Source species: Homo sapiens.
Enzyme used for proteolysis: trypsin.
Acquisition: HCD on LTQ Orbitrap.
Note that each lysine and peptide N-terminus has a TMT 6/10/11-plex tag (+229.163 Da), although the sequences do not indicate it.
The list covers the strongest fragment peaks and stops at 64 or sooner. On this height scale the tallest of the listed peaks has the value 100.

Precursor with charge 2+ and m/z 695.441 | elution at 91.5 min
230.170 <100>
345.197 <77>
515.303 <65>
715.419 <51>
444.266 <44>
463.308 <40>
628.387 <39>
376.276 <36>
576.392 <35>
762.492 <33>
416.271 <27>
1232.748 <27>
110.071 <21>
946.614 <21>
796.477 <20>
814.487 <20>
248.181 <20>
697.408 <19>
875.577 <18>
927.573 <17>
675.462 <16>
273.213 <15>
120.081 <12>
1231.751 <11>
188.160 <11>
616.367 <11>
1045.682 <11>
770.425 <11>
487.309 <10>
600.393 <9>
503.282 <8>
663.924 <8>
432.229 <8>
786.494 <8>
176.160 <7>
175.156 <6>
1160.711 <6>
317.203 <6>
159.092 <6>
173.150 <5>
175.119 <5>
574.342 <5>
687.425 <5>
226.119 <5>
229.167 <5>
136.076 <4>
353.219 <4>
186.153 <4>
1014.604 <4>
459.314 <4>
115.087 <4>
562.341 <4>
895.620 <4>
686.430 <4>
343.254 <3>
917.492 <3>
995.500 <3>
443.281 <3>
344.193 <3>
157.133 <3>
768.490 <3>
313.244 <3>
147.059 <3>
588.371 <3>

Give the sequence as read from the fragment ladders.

The precursor appears at m/z 695.441 with charge 2+; its neutral mass is 1388.867 Da.

In the y series, reading runs from the C-terminus and begins at water plus a proton (19.018):
y1 376.276: +357.258 = K(+229.16)
y2 463.308: +87.032 = S
y3 576.392: +113.084 = L/I
y4 675.462: +99.070 = V
y5 762.492: +87.030 = S
y6 875.577: +113.085 = L/I
y7 946.614: +71.037 = A
y8 1045.682: +99.068 = V
Gap between the last y ion and the whole peptide (MH+): 344.19 = D with the terminal +229.16

b ladder as read from the N-terminus, with a proton (1.007) as the base:
b1 345.197: +344.190 = D with the terminal +229.16
b2 444.266: +99.069 = V
b3 515.303: +71.037 = A
b4 628.387: +113.084 = L/I
b5 715.419: +87.032 = S
b6 814.487: +99.068 = V
b7 927.573: +113.086 = L/I
b8 1014.604: +87.031 = S
MH+ - H2O - last b ion: 357.26 = K(+229.16)

The matching sequence is DVALSVLSK, which has a calculated mass of 1388.864 Da. Telling L from I takes more than these masses.

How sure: 99%
Fragment matches: tag ion (230.170), a1+ (317.203), b1+ (345.197), y1+ (376.276), a2+ (416.271), b2+ (444.266), y2+ (463.308), a3+ (487.309), b3+ (515.303), y3+ (576.392), a4+ (600.393), b4+ (628.387), y4+ (675.462), prec-H2O++ (686.430), a5+ (687.425), b5-H2O+ (697.408), b5+ (715.419), y5+ (762.492), a6+ (786.494), b6-H2O+ (796.477), b6+ (814.487), y6+ (875.577), b7+ (927.573), y7+ (946.614), b8+ (1014.604), y8+ (1045.682)